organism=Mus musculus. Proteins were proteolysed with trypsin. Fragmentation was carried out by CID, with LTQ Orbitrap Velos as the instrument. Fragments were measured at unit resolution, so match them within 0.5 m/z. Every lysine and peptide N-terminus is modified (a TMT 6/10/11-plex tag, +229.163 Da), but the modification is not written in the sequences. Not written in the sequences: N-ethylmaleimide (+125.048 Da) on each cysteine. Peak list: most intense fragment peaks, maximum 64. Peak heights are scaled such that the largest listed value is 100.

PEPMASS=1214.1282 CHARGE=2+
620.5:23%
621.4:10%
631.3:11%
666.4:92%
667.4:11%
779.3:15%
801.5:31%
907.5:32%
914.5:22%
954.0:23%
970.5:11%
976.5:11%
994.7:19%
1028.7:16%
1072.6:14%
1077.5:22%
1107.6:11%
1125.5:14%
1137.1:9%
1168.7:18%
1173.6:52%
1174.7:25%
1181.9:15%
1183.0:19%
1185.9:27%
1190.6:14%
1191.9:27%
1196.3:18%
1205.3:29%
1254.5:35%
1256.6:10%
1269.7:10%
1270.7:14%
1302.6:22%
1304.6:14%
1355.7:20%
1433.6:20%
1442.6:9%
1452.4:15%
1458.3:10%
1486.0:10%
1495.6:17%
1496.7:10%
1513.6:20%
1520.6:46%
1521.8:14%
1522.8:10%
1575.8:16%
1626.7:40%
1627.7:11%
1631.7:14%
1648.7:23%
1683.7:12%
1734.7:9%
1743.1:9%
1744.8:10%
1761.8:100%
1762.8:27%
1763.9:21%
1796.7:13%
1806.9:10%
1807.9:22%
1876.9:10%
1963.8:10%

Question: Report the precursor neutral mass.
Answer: The expression (m/z − 1.00728) × 2 evaluates to 2426.242 Da.

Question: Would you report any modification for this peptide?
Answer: Nope.

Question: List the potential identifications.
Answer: FSSDLQSMETSALGLTQINR (high)

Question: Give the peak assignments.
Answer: y5+ at 631.3; b4+ at 666.4; b4+ iso1 at 667.4; b5+ at 779.3; y7+ at 801.5; b6+ at 907.5; y8+ at 914.5; b7-H2O+ at 976.5; y10+ at 1072.6; b8-H2O+ at 1107.6; b8+ at 1125.5; y11+ at 1173.6; y11+ iso1 at 1174.7; p-H2O++ at 1205.3; b9+ at 1254.5; y12+ at 1302.6; b10+ at 1355.7; y13+ at 1433.6; b11+ at 1442.6; b12-H2O+ at 1495.6; b12-H2O+ iso1 at 1496.7; b12+ at 1513.6; y14+ at 1520.6; y14+ iso1 at 1521.8; b13+ at 1626.7; b13+ iso1 at 1627.7; y15-NH3+ at 1631.7; y15+ at 1648.7; b14+ at 1683.7; y16-NH3+ at 1744.8; y16+ at 1761.8; y16+ iso1 at 1762.8; b15+ at 1796.7; y17+ at 1876.9; y18+ at 1963.8

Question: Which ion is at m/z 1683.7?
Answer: m/z: 1683.7 | Ion: b14+ | Description: the first 14 residues (FSSDLQSMETSALG), charge 1+

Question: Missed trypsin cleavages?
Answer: None were missed.

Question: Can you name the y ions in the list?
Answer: y5, y7, y8, y10, y11, y12, y13, y14, y15, y16, y17 and y18.

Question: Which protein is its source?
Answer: Galectin-8 (Lgals8, Q9JL15), residues 152 to 171.